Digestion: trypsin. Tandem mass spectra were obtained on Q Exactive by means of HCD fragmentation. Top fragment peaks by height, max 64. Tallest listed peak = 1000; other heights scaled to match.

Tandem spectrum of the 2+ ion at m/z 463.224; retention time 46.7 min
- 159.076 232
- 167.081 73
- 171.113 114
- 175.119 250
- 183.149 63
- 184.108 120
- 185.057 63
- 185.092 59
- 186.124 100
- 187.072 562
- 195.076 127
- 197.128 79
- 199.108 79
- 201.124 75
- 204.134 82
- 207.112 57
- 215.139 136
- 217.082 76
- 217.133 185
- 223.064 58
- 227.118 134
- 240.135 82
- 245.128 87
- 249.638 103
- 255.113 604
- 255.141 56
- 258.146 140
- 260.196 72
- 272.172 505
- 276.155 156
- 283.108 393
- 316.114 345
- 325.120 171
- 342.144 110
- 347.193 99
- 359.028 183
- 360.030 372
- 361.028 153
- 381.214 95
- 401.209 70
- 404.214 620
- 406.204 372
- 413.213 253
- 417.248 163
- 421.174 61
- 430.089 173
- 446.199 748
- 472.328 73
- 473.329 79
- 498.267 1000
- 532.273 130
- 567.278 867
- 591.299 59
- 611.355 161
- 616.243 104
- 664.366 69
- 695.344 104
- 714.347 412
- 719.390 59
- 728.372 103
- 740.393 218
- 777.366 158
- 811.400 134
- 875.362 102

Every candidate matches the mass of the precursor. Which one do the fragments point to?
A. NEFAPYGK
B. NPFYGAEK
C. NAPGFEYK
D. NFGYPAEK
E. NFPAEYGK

B, i.e. NPFYGAEK. In terms of matched b and y ions, the counts are 3 for A, 7 for B, 2 for C, 4 for D and 4 for E.

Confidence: 0.99
Marked peaks: {"184.108": "a2", "195.076": "b2-NH3", "258.146": "y2-H2O", "276.155": "y2", "342.144": "b3-NH3", "347.193": "y3", "404.214": "y4", "406.204": "y7(2+)", "421.174": "internal YGAE", "567.278": "y5", "714.347": "y6", "811.400": "y7"}